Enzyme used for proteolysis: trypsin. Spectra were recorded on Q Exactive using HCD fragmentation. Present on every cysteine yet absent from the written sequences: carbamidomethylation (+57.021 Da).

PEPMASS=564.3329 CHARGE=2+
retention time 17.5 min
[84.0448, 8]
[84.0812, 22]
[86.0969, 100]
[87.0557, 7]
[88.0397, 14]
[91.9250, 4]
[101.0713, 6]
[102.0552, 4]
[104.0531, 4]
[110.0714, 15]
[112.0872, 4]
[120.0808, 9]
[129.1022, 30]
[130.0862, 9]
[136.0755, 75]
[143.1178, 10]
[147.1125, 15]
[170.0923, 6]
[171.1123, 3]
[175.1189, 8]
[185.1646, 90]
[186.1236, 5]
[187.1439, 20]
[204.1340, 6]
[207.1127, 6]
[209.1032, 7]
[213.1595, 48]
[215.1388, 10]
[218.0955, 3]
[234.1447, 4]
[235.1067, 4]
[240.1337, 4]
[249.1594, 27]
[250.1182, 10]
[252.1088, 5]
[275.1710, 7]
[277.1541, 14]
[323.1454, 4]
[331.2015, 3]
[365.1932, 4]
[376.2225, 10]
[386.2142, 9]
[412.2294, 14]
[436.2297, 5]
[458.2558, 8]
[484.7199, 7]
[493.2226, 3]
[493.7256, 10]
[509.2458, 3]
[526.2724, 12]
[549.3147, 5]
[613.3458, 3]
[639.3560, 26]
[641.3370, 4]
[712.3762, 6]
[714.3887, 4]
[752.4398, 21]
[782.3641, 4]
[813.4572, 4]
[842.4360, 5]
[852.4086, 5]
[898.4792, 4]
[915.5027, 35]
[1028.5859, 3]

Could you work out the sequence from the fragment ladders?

Precursor (2+) at m/z 564.3329: neutral mass 1126.651 Da.

y series | from C-terminus | start H2O + H+ (19.018):
y1 147.1125: +128.0947 = K
y2 204.1340: +57.0215 = G
y3 275.1710: +71.0370 = A
y4 412.2294: +137.0584 = H
y5 526.2724: +114.0430 = N
y6 639.3560: +113.0836 = L/I
y7 752.4398: +113.0838 = L/I
y8 915.5027: +163.0629 = Y
y9 1028.5859: +113.0832 = L/I
The gap from the last y ion to the whole peptide (MH+) is 99.07, which corresponds to V

The b series is read from the N-terminus and starts from a proton (1.007):
b2 213.1595: +212.1522 = maybe L/I + V; order not shown
b3 376.2225: +163.0630 = Y

The peptide assignment is VLYLLNHAGK, for which the calculated mass is 1126.650 Da. The ladders do not distinguish L from I.

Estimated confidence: 99%
Fragment annotation: Imm-K-NH3 at 84.0812; Imm-L/I at 86.0969; Imm-N at 87.0557; Imm-H at 110.0714; y1-H2O at 129.1022; y1-NH3 at 130.0862; Imm-Y at 136.0755; y1 at 147.1125; a2 at 185.1646; y2-H2O at 186.1236; y2 at 204.1340; internal-HA at 209.1032; b2 at 213.1595; internal-LY-CO at 249.1594; internal-NH at 252.1088; y3 at 275.1710; internal-LY at 277.1541; internal-NHA at 323.1454; internal-LNH at 365.1932; b3 at 376.2225; y4 at 412.2294; internal-LNHA at 436.2297; y8^2 at 458.2558; y5-NH3 at 509.2458; y5 at 526.2724; y6 at 639.3560; y7 at 752.4398; y8-NH3 at 898.4792; y8 at 915.5027; y9 at 1028.5859